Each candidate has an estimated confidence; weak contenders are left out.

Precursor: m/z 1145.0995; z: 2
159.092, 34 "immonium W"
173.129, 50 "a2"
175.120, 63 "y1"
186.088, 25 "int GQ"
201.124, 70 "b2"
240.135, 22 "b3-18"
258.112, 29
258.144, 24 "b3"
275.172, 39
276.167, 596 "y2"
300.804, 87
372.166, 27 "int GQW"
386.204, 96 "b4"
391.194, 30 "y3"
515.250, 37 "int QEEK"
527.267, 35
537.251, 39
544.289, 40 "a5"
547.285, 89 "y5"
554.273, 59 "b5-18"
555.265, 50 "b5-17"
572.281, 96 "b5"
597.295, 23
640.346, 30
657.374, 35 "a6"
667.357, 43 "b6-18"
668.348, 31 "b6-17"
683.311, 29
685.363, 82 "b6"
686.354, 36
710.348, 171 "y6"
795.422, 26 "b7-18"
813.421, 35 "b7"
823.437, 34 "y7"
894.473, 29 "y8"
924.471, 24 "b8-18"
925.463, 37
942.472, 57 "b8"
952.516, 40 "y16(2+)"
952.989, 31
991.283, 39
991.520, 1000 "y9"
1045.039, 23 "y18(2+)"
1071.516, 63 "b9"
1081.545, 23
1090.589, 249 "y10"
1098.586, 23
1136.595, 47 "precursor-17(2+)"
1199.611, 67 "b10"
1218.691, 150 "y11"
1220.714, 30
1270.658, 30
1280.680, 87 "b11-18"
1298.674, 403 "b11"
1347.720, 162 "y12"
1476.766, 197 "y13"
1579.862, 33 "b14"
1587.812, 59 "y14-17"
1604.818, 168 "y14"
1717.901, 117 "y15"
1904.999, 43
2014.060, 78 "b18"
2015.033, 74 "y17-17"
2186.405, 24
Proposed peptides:
- SLGQWLQEEKVPAIYGVDTR (confidence 99%)
Mods: none
Molecular formula: C103H161N27O32
Monoisotopic mass: 2288.1801 Da
Bond coverage: 17 of 19
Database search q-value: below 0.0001
Protein's organism: Rattus norvegicus
Order not shown by the fragments: S1-L2, G16-V17

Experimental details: The sample comes from Rattus norvegicus. Experimental condition: strain: Sprague-Dawley; material: liver; treatment: disulfiram; dose: 100 mg/kg body weight; medium: standard diet; time: 12 weeks. Digestion protease: trypsin. The measurements used Q Exactive as the mass spectrometer and HCD for fragmentation.